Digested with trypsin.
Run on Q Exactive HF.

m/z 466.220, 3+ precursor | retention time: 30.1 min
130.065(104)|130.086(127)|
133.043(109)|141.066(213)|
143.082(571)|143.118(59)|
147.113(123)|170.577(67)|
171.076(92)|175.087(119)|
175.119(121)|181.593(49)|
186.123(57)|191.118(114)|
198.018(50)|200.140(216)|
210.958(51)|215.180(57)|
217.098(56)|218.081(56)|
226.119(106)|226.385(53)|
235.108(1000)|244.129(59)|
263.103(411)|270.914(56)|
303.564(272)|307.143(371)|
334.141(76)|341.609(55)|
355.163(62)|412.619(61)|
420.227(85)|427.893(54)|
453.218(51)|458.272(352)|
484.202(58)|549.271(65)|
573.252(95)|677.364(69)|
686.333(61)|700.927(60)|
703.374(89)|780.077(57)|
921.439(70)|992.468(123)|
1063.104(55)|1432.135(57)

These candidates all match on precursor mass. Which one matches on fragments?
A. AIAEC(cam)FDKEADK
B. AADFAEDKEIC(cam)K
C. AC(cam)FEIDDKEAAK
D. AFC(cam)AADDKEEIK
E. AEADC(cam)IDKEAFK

B, which is AADFAEDKEIC(cam)K. Count of matched b and y ions: 1 for A, 8 for B, 1 for C, 1 for D and 1 for E.

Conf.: confident
Peak annotations: 130.086 -> y1-NH3; 133.043 -> imm(C(cam)); 143.082 -> b2; 147.113 -> y1; 307.143 -> y2; 334.141 -> int. ADF; 420.227 -> y3; 549.271 -> y4; 677.364 -> y5; 921.439 -> y7; 992.468 -> y8